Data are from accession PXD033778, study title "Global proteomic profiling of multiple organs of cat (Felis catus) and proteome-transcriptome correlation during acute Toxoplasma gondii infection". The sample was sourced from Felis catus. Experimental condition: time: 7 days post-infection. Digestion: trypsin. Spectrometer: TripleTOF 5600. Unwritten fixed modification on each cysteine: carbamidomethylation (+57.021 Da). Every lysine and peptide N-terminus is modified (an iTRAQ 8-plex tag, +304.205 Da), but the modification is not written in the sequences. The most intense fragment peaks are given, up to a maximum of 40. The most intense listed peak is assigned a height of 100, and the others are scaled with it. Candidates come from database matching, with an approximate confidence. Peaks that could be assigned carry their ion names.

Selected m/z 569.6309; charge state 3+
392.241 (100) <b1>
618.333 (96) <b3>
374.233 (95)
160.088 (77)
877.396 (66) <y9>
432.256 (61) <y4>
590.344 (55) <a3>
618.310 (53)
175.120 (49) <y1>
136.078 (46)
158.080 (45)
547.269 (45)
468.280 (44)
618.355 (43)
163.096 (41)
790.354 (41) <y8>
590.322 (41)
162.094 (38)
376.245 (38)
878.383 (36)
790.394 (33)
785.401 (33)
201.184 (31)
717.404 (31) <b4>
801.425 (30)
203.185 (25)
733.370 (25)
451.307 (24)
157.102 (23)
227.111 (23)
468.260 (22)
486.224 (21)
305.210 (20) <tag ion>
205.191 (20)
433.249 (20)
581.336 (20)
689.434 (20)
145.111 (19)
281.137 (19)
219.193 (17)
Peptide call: SPEVLSGGEDGTVR
ID confidence: 0.99
PTMs: only the fixed ones
Formula: C64[13C]7H119N20[15N]O27
Monoisotopic mass: 1705.8789 Da
Matched intensity: 33%
From protein: THO complex 6 (THOC6, A0ABI7WWL0)
Location: 151-164